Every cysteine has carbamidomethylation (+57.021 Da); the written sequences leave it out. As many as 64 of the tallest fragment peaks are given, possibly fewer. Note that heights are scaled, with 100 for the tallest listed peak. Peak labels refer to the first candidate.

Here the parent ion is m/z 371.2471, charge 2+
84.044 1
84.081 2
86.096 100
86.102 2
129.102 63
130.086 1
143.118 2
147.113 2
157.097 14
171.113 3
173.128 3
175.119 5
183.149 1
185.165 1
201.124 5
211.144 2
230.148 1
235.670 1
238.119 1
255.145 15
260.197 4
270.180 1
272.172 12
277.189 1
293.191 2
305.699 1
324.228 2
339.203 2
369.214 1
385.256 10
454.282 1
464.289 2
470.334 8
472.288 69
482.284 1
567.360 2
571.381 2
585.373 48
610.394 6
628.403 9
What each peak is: 147.113 = y(1) +K | 260.197 = y(2) +L | 470.334 = y(4) +PL | 235.670 = y(4)^2 | 571.381 = y(5) +T | 628.403 = y(6) +G | 171.113 = b(2) +LG | 369.214 = b(4) +TP | 129.102 = y(1)-H2O | 130.086 = y(1)-NH3 | 277.189 = y(5)-H2O^2 | 610.394 = y(6)-H2O | 305.699 = y(6)-H2O^2 | 464.289 = b(5)-H2O | 143.118 = a(2) | 324.228 = internal PLL | 84.081 = immonium K-NH3 | 86.096 = immonium L/I
Top hit: LGTPLLK
Probability correct: 99%
Molecular formula: C35H64N8O9
Calculated mass: 740.4796 Da
Explained intensity: 51%
Bond coverage: 6 of 6
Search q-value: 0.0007
Neutral mass: 740.480 Da

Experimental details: Experimental condition: organism: Plasmodium falciparum; strain: NF54; extract: streptavidin pull-down of biotinylated proteins; method: nanoLC-MS/MS Orbitrap Exploris 480 DDA positive mode. Peptides were produced with trypsin as the protease. Fragmentation by HCD.